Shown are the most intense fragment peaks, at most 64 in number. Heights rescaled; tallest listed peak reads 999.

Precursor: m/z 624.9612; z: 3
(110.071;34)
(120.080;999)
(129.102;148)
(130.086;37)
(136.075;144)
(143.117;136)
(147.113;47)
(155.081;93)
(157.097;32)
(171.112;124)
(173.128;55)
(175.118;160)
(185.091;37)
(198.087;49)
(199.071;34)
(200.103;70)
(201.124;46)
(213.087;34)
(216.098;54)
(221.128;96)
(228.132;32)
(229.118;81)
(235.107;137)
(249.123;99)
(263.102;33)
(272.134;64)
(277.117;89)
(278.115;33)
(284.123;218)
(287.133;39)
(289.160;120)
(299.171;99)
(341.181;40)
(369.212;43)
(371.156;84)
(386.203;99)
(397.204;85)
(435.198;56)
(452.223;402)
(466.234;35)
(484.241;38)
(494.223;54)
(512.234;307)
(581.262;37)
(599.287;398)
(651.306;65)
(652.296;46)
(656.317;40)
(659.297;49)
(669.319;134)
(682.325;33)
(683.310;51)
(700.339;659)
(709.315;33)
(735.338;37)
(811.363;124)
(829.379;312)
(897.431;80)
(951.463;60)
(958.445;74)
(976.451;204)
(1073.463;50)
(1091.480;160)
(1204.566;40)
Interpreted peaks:
175.118 y1
289.160 y2
452.223 y3
599.287 y4
700.339 y5
829.379 y6
976.451 y7
1091.480 y8
1204.566 y9
171.112 b2
299.171 b3
386.203 b4
669.319 b7
897.431 b9
272.134 y2-NH3
435.198 y3-NH3
682.325 y5-H2O
683.310 y5-NH3
811.363 y6-H2O
958.445 y7-H2O
1073.463 y8-H2O
735.338 y12-H2O^2+
466.234 b5-NH3
651.306 b7-H2O
652.296 b7-NH3
143.117 a2
155.081 PG internal
157.097 SP-CO internal
185.091 SP internal
198.087 QS-H2O internal
200.103 AQ internal
201.124 ID-CO internal
216.098 QS internal
221.128 TF-CO internal
229.118 ID internal
235.107 DF-CO internal
249.123 TF internal
263.102 DF internal
277.117 FE internal
278.115 YN internal
284.123 PGE internal
287.133 AQS internal
371.156 SPGE internal
512.234 PGEID internal
659.297 PGEIDF internal
120.080 F immonium
136.075 Y immonium
ID: VAQSPGEIDFETFYNR
P(correct): 99%
Calculated mass: 1871.8690 Da; Intensity explained: 89%; Cleavages seen: 12 of 15; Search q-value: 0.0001; Observed mass: 1871.862 Da

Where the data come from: The enzyme used for digestion was trypsin. The instrument in this experiment was Orbitrap Exploris 480; ions were fragmented by HCD.